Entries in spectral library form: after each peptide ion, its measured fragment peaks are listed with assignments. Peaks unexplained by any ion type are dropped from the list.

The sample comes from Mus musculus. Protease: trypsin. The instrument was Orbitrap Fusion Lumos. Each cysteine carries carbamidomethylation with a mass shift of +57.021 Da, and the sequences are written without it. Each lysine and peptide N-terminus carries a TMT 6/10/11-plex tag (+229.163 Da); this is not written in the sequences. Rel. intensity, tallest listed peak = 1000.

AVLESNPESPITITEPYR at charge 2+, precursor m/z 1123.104
301.208 : 1000 "b1"
230.171 : 991 "whole tag"
400.276 : 909 "b2"
435.235 : 578 "y3"
273.213 : 416 "a1"
513.360 : 400 "b3"
843.477 : 394 "b6"
642.403 : 392 "b4"
372.281 : 365 "a2"
175.119 : 321 "y1"
418.209 : 260 "y3-NH3"
136.076 : 241 "Imm-Y"
729.435 : 224 "b5"
1402.720 : 215 "y12"
1176.621 : 154 "y10"
314.135 : 148 "int PES"
294.182 : 135 "int PIT-H2O"
233.129 : 132 "int PY-CO"
1604.794 : 127 "y14 iso1"
183.149 : 124 "int PI-CO"
312.192 : 121 "int PIT"
1090.595 : 116 "y9 iso1"
614.408 : 116 "a4"
227.103 : 107 "int PE"
1089.591 : 106 "y9"
1069.571 : 93 "b8"
1603.792 : 84 "y14"
665.326 : 84 "y5"
261.124 : 83 "int PY"
321.156 : 81 "y2-NH3"
815.483 : 77 "a6"
711.426 : 76 "b5-H2O"
701.440 : 73 "a5"
296.124 : 69 "int PES-H2O"
825.469 : 67 "b6-H2O"
564.278 : 65 "y4"
211.144 : 65 "int PI"
298.176 : 64 "int SPI"
485.365 : 64 "a3"
215.139 : 63 "int IT"
778.408 : 57 "y6"
879.456 : 56 "y7"
158.093 : 53 "y1-NH3"
199.108 : 47 "int PE-CO"
1156.600 : 47 "b9"
399.224 : 46 "int SPIT"
ID confidence: confident

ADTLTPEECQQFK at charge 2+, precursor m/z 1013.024
230.170 : 1000 "whole tag"
416.235 : 673 "b2"
376.276 : 352 "y1"
517.282 : 335 "b3"
630.367 : 331 "b4"
523.345 : 228 "y2"
731.415 : 228 "b5"
301.208 : 156 "b1"
273.213 : 156 "a1"
602.370 : 149 "a4"
489.288 : 134 "a3"
703.421 : 121 "a5"
1294.628 : 99 "y8"
227.103 : 96 "int PE"
133.043 : 85 "Imm-C(cam)"
356.146 : 80 "int PEE"
713.405 : 76 "b5-H2O"
328.150 : 75 "int TPE"
634.379 : 59 "y3-NH3"
ID confidence: confident

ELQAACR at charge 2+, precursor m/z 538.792
230.171 : 1000 "whole tag"
175.119 : 525 "y1"
600.357 : 351 "b3"
671.395 : 293 "b4"
359.214 : 286 "b1"
718.370 : 237 "y6"
742.432 : 206 "b5"
472.299 : 189 "b2"
133.043 : 184 "Imm-C(cam)"
158.093 : 177 "y1-NH3"
271.141 : 147 "int QAA"
331.219 : 120 "a1"
318.124 : 114 "y2-NH3"
477.224 : 77 "y4"
605.284 : 75 "y5"
444.304 : 60 "a2"
239.114 : 59 "y4^2+"
ID confidence: confident

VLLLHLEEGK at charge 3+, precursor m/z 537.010
668.492 : 1000 "b4"
555.408 : 982 "b3"
230.171 : 506 "whole tag"
691.384 : 479 "y4"
442.324 : 444 "b2"
376.277 : 314 "y1"
562.341 : 309 "y3"
433.298 : 295 "y2"
804.468 : 275 "y5"
329.240 : 174 "b1"
403.279 : 140 "b5^2+"
673.373 : 101 "y4-H2O"
515.340 : 76 "b7-H2O^2+"
251.151 : 76 "int LH"
223.156 : 74 "int LH-CO"
640.498 : 70 "a4"
301.245 : 68 "a1"
527.413 : 66 "a3"
941.526 : 47 "y6"
805.551 : 39 "b5"
471.267 : 34 "y6^2+"
414.329 : 28 "a2"
777.557 : 24 "a5"
ID confidence: confident